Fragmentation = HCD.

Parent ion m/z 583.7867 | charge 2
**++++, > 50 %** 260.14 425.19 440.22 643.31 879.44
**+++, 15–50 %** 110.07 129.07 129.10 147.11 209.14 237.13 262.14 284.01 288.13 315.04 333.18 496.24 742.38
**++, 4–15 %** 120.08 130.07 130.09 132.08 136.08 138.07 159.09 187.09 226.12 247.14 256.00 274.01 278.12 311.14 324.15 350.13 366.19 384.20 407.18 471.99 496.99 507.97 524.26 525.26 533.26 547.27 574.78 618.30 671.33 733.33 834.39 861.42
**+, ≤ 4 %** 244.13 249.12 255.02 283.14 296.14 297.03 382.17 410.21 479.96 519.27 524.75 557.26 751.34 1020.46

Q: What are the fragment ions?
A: 440.22: y7^2; 879.44: y7; 643.31: y5; 260.14: a2; 425.19: b3; 742.38: y6; 110.07: imm(H); 237.13: internal HV; 262.14: y2; 147.11: y1; 333.18: y3; 496.24: y4; 209.14: internal HV-28; 288.13: b2; 129.10: y1-18; 130.09: y1-17; 524.26: b4; 533.26: y8^2; 384.20: internal HVF; 407.18: b3-18; 324.15: internal WH; 120.08: imm(F); 136.08: imm(Y); 547.27: internal HVFY; 159.09: imm(W); 311.14: internal FY; 861.42: y7-18; 247.14: internal VF; 671.33: b5; 834.39: b6; 574.78: precursor-18^2; 350.13: internal YAD; 244.13: y2-18; 524.75: y8-17^2; 1020.46: b8; 283.14: internal FY-28; 410.21: internal VFY; 382.17: internal FYA

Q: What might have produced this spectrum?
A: TWHVFYADK
Reliability: 0.99

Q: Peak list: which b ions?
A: b2, b3, b4, b5, b6 and b8.